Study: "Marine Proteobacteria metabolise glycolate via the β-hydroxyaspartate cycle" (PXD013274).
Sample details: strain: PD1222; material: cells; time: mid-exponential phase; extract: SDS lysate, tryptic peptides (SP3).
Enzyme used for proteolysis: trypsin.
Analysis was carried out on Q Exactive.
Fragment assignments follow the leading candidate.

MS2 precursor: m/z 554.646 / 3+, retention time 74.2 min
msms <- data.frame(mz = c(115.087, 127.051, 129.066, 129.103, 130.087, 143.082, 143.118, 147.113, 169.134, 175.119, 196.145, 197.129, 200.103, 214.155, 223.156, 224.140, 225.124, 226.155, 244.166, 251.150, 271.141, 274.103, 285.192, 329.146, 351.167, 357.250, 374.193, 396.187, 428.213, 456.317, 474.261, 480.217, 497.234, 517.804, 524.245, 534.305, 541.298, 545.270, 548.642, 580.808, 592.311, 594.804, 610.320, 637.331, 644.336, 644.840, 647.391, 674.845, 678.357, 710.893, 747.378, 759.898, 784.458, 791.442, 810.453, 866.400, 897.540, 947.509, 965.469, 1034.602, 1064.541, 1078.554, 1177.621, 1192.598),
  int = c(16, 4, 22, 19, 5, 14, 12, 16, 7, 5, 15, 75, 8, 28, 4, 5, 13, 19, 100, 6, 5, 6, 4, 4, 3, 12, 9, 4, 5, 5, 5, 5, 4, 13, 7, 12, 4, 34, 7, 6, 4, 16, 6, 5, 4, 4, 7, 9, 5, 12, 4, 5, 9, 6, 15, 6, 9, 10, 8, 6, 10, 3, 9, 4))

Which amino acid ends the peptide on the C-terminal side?
K (lysine).

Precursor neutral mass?
In daltons, 1660.916, from (m/z − 1.00728) × 3.

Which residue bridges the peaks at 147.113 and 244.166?
The spacing of 97.053 matches proline (P), whose residue mass is 97.053.

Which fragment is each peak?
147.113 (y_1), 244.166 (y_2), 357.250 (y_3), 456.317 (y_4), 784.458 (y_7), 897.540 (y_8), 1034.602 (y_9), 517.804 (y_9 2+), 710.893 (y_13 2+), 474.261 (y_13 3+), 129.103 (y_1-H2O), 130.087 (y_1-NH3), 226.155 (y_2-H2O), 224.140 (b_2-H2O), 225.124 (b_2-NH3), 396.187 (b_4-H2O), 497.234 (b_5-H2O), 610.320 (b_6-H2O), 747.378 (b_7-H2O), 374.193 (b_7-H2O 2+), 545.270 (b_10-H2O 2+), 594.804 (b_11-H2O 2+), 644.336 (b_12-H2O 2+), 214.155 (a_2), 548.642 (p-H2O 3+), 223.156 (int IH-CO), 251.150 (int IH), 274.103 (int GDT), 329.146 (int NDV), 428.213 (int NDVV), 480.217 (int HIND), 644.840 (b_12-H2O 2+ isotope)

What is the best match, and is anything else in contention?
QIGDTIHINDVVLPK
Confidence: confident
Runners-up: none in contention
Probably co-isolated: AAGIGVNMHYLPVYR, 3+, precursor 554.29. Ions: 143.082 (b_2), 175.119 (y_1), 200.103 (b_3), 534.305 (y_4), 647.391 (y_5), 810.453 (y_6), 947.509 (y_7), 1078.554 (y_8), 1192.598 (y_9)